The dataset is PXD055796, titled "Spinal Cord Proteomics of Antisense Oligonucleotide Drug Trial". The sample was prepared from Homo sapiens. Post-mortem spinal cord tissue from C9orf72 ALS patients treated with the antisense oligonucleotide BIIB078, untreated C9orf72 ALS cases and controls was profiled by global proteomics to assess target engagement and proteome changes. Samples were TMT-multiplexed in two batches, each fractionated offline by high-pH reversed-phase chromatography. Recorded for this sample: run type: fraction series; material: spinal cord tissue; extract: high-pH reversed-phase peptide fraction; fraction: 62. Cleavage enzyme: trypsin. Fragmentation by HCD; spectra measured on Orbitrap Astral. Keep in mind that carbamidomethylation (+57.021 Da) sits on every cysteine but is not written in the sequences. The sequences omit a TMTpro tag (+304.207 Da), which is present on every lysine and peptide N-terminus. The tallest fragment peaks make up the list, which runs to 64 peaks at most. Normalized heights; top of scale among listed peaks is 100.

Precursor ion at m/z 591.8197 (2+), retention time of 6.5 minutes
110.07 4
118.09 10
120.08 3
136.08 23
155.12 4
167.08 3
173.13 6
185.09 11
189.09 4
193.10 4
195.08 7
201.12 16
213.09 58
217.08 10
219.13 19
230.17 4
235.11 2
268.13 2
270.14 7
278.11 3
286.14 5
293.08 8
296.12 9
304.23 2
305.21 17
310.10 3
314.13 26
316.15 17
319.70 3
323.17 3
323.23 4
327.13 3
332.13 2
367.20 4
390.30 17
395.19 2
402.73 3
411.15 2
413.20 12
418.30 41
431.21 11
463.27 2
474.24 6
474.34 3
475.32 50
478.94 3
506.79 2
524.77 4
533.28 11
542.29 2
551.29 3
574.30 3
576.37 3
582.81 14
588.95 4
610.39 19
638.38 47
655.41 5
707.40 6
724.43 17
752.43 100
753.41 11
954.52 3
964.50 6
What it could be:
1. IGYNPDTV (high, 98%)
Elemental formula: C47[13C]7H84N10[15N]2O17; Calculated monoisotopic mass: 1181.6253 Da; Precursor mass error: -0.4 ppm; Intensity explained: 77%; Bonds covered: 6 of 7; Observed mass: 1181.625 Da; Termini: one end was not made by the enzyme; Stretches of unproven order: P5-D6
Marked peaks: b4 at 752.43, PD internal at 213.09, b2 at 475.32, b3 at 638.38, b1 at 418.30, PDT internal at 314.13, immonium Y at 136.08, a3 at 610.39, y2 at 219.13, intact tag at 305.21, a1 at 390.30, y3-18 at 316.15, a4 at 724.43, y2-18 at 201.12, p-18^2+ at 582.81, y4-18 at 413.20, y4 at 431.21, PD-28 internal at 185.09, DT internal at 217.08, y1 at 118.09, PDT-18 internal at 296.12, b6 at 964.50, DT-28 internal at 189.09, YN internal at 278.11